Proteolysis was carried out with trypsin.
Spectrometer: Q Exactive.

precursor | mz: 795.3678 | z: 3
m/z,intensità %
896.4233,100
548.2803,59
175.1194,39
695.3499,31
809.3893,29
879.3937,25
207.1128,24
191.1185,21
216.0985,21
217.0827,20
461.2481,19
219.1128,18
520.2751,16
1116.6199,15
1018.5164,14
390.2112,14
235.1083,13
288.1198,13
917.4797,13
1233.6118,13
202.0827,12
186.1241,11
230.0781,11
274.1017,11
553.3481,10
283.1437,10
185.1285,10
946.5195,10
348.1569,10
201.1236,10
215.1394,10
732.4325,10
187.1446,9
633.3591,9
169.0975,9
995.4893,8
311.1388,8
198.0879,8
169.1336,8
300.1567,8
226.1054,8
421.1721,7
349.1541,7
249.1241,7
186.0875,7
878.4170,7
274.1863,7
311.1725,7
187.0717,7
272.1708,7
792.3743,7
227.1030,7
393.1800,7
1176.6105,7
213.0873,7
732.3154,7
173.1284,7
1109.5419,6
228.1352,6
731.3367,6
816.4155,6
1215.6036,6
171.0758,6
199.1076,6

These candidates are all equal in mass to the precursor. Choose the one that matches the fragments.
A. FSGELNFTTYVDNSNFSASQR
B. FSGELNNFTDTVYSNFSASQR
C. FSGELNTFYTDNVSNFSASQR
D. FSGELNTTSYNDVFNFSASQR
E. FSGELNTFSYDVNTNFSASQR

Answer C: FSGELNTFYTDNVSNFSASQR. In terms of matched b and y ions, the counts are 9 for A, 9 for B, 11 for C, 8 for D and 9 for E.

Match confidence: very high
Peak labels:
ion	m/z
y1	175.1194
internal GE	187.0717
internal NT-H2O	198.0879
internal SN	202.0827
a2	207.1128
internal NT	216.0985
internal LN	228.1352
internal DN	230.0781
b2	235.1083
internal TF	249.1241
internal SGE	274.1017
internal FY-CO	283.1437
internal GEL	300.1567
internal FY	311.1388
internal SNF	349.1541
y3	390.2112
a4	393.1800
b4	421.1721
y4	461.2481
y5	548.2803
y6	695.3499
b7-H2O	731.3367
b7-NH3	732.3154
y7	809.3893
b8-NH3	879.3937
b8	896.4233
y9	995.4893
y10	1109.5419
Probably co-isolated: TDAWGLDVVITGSQK (2+, m/z 795.42): b2 217.0827, b3 288.1198, y5 520.2751, y6 633.3591, y7 732.4325, y9 946.5195